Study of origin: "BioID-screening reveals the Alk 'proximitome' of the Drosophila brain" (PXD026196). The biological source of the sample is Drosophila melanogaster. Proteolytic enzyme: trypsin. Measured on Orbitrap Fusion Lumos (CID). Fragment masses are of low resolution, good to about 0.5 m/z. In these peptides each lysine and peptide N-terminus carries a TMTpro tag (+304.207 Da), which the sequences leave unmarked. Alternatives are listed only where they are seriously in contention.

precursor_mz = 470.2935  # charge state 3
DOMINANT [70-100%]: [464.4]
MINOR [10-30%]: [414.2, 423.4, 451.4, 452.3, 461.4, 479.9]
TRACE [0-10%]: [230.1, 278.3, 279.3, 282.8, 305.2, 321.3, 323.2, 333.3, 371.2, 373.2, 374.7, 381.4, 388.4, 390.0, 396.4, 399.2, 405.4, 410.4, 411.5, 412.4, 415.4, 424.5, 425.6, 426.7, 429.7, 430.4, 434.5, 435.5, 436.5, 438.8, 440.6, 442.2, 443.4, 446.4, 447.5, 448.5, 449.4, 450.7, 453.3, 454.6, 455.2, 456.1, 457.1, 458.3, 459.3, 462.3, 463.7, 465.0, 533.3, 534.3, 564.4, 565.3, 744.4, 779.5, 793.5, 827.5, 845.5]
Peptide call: LDPNTIK
Probability: 0.95
Chemical formula: C51[13C]14H111N11[15N]4O18; Monoisotopic mass: 1407.8583 Da; Precursor mass error: +0.3 ppm; Matched intensity: 51%; Cleavages seen: 3 of 6; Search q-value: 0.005; Observed mass: 1407.859 Da; Order not fixed by the main ion series: L1-D2, P3-T5
Fragment assignments: 451.4 = y1, 564.4 = y2, 438.8 = y5^2, 533.3 = b2, 845.5 = b5, 423.4 = b5^2, 479.9 = b6^2, 414.2 = b5-18^2, 464.4 = prec-18^3, 534.3 = b2+i, 565.3 = y2+i